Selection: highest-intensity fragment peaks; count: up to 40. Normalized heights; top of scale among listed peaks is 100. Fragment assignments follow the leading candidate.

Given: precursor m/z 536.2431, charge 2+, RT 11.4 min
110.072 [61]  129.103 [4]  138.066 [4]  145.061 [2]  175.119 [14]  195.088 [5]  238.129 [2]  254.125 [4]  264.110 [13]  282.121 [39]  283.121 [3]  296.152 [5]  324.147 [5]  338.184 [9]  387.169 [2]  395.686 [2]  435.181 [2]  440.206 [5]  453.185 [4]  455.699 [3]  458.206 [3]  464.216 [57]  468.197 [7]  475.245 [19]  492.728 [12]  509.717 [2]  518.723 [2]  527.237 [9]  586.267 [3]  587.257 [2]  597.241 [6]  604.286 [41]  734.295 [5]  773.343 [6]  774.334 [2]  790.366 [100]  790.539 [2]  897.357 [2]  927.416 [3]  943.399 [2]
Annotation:
y1 +R 175.12
y2 +Y 338.18
y3 +H 475.25
y4 +E 604.29
y5 +W 790.37
y5++ 395.69
y6 +H 927.42
y6++ 464.22
y7++ +G 492.73
b2 +SG 145.06
b3 +H 282.12
b4 +W 468.20
b5 +E 597.24
b6 +H 734.30
b7 +Y 897.36
y4-H2O 586.27
y4-NH3 587.26
y5-NH3 773.34
y5-NH3++ 387.17
y6-NH3++ 455.70
b3-H2O 264.11
a3 254.13
a4 440.21
parent-H2O++ 527.24
internal-GH 195.09
internal-HW-CO 296.15
internal-HW 324.15
imm. H 110.07
Assignment: SGHWEHYR
Confidence in the match: near certain, 99%
Modified residues: none
Elemental formula: C48H62N16O13
Calculated mass: 1070.4682 Da
Error: +3.2 ppm
Matched intensity: 93%
Bond coverage: 7 of 7

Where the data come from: The biological material was derived from Desulfofundulus sp. TPOSR. Sample details: strain: TPOSR (DSM 110707); genome: GCF_011393055.1; material: cells; treatment: lactate (20 mM) as electron donor; time: mid-exponential phase. The enzyme used for digestion was trypsin. The fragmentation method was HCD, and the measurements were made on Orbitrap Exploris 480.